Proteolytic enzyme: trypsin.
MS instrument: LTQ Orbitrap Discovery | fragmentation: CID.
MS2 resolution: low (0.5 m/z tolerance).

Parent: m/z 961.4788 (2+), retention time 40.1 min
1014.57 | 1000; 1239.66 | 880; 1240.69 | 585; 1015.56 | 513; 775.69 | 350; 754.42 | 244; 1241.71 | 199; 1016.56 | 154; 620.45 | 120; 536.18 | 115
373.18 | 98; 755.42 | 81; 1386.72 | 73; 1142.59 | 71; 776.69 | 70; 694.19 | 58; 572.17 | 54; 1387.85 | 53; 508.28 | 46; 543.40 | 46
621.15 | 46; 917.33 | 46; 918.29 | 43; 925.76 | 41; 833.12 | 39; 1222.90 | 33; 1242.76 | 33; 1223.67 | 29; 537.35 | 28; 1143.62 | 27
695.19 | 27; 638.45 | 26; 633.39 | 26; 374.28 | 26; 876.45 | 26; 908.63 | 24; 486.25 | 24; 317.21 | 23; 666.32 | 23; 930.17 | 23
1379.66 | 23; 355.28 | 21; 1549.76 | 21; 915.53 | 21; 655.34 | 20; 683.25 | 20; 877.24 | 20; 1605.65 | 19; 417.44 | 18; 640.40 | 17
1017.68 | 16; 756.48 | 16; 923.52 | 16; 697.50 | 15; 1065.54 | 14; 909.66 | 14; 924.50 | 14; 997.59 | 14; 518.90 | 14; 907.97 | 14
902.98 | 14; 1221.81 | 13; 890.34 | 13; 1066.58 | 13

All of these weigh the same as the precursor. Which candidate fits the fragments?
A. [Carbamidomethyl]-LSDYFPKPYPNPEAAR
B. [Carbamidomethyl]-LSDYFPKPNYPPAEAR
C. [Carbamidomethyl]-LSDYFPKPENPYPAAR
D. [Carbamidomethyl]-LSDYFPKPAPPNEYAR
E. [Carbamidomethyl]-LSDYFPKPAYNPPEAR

A, which is [Carbamidomethyl]-LSDYFPKPYPNPEAAR. Ion matches (b and y): 22 for A, 19 for B, 19 for C, 16 for D and 16 for E.

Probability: 0.85
Peak assignments:
y3 317.21
b3-H2O 355.28
b3 373.18
b3 M+1 374.28
a4 508.28
b4 536.18
b4 M+1 537.35
y5 543.40
y11²⁺ 620.45
b10²⁺ 633.39
a5 655.34
b5-NH3 666.32
b5 683.25
y7 754.42
y7 M+1 755.42
y13²⁺ 775.69
y14²⁺ 833.12
y15²⁺ 876.45
b7 908.63
b7 M+1 909.66
y8 917.33
y9 1014.57
y9 M+1 1015.56
y10 1142.59
y10 M+1 1143.62
y11 1239.66
y11 M+1 1240.69
b11 1379.66
y12 1386.72
y12 M+1 1387.85
y13 1549.76